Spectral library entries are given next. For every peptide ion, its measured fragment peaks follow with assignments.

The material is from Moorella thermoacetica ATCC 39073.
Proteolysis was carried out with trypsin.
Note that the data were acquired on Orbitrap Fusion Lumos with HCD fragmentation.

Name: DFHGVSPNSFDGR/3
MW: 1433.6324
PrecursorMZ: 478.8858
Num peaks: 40
110.072 22 imm H
120.081 41 imm F
129.102 16
136.076 24
143.118 16
158.093 12 y1-NH3
175.119 36 y1
178.249 18
199.180 27
201.123 12
212.103 22 internal PN
219.113 18
227.176 23
232.141 100 y2
242.150 19
243.134 24
330.142 13 y3-NH3
347.167 99 y3
390.209 15
400.159 24 b3
401.182 14
457.183 33 b4
461.237 20
462.221 20
489.278 29
494.235 38 y4
512.328 15
513.330 15
519.198 21
528.255 15 a5
556.252 33 b5
581.268 41 y5
602.363 34
625.273 40 b6-H2O
632.280 19
643.284 57 b6
678.286 15 y6-NH3
695.306 14 y6
715.450 21
731.346 39
Reliability: high

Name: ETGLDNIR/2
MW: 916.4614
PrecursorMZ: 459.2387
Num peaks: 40
110.072 18
129.102 38
130.087 17
136.076 33
140.071 21
143.118 54
147.113 34
159.076 20
171.113 37
175.119 96 y1
178.248 25
185.092 24
189.103 17
195.076 25
201.123 17
210.025 27
213.087 25 b2-H2O
221.129 45
250.119 35
319.172 24
349.172 17
402.246 39 y3
417.246 22
434.201 29
477.825 25
493.277 18
495.833 43
517.273 100 y4
521.256 44
540.282 20
546.289 39
547.289 47
632.364 21
634.342 44
669.322 35
670.396 52
687.379 71 y6
747.430 36
805.389 35
818.465 29
Reliability: high

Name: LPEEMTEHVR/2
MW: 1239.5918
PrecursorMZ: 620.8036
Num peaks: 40
129.103 20
147.113 12
173.128 45
175.119 42 y1
178.238 20
178.258 17
183.149 14 a2
199.108 20 internal PE-CO
201.124 33
211.145 9 b2
227.102 27 internal PE
288.202 16
356.146 20 internal PEE
404.686 11
411.247 14 y3
426.697 19
462.201 9
540.290 12 y4
546.253 10
546.723 9
555.263 11 y9-H2O++
558.728 14
564.262 100 y9++
567.730 19
576.731 25
580.738 11
589.741 30
598.745 42
641.336 25 y5
772.375 34 y6
840.436 12
877.482 10
901.419 64 y7
970.546 12
976.553 10
1000.549 8
1012.470 9
1030.465 60 y8
1040.546 10
1127.528 15 y9
Reliability: high

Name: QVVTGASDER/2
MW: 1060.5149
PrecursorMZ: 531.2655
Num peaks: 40
110.072 11
129.103 16
136.076 9
141.066 17 internal TG-H2O
147.113 10
156.077 16
159.077 19 internal TG
173.129 10 internal VT-CO
175.119 37 y1
182.129 42
183.113 35 internal VT-H2O
186.088 7
187.072 30
200.140 49 a2
201.124 11 internal VT
210.124 31 b2-H2O
217.082 7
228.135 20 b2
235.119 16
246.156 47
253.130 25
272.160 9
294.143 8
304.162 73 y2
309.192 11 b3-H2O
347.231 10
382.181 8
410.179 8
506.221 14 y4
522.261 25 precursor-H2O++
577.258 14 y5
587.279 58
634.279 64 y6
688.327 31
735.328 94 y7
740.354 9 b8-H2O
803.355 17
834.396 100 y8
874.389 12
933.470 7 y9
Reliability: high